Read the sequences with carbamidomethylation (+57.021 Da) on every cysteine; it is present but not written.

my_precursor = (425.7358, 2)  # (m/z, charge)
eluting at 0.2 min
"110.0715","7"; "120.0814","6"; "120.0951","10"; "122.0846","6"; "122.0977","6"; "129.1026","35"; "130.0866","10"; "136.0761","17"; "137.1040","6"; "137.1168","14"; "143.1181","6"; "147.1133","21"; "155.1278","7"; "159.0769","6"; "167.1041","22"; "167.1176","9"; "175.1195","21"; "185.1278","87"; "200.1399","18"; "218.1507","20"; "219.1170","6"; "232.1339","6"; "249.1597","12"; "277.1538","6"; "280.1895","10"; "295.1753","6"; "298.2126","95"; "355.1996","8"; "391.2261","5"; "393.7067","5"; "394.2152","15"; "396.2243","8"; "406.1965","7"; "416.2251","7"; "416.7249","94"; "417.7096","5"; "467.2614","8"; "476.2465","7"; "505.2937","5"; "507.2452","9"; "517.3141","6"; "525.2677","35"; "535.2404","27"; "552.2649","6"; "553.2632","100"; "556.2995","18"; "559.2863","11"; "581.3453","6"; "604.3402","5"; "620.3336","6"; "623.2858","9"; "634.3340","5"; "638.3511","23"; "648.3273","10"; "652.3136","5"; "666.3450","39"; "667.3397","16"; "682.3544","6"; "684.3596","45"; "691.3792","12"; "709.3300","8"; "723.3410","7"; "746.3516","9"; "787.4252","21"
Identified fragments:
- y1 +R(+10.01), 185.1278
- y2 +I, 298.2126
- y6, 684.3596
- b5, 553.2632
- b6 +I, 666.3450
- y1-H2O, 167.1176
- a5, 525.2677
- a6, 638.3511
Ranked matches:
#1 R(+10.01)EGAEIR(+10.01) [fairly confident]
Modified residues: a heavy SILAC label on R1 and a heavy SILAC label on R7
Chemical formula: C21[13C]12H59N5[15N]8O12
Order not fixed by the main ion series: E2-E5

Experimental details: Species: Homo sapiens. The sample: strain: PC-3; material: cells; extract: streptavidin pull-down of APEX-biotinylated proteins; silac mix: light empty-vector APEX control and heavy APEX-G3BP1. The peptides come from proteins digested with trypsin. These are HCD spectra acquired on Orbitrap Fusion Lumos.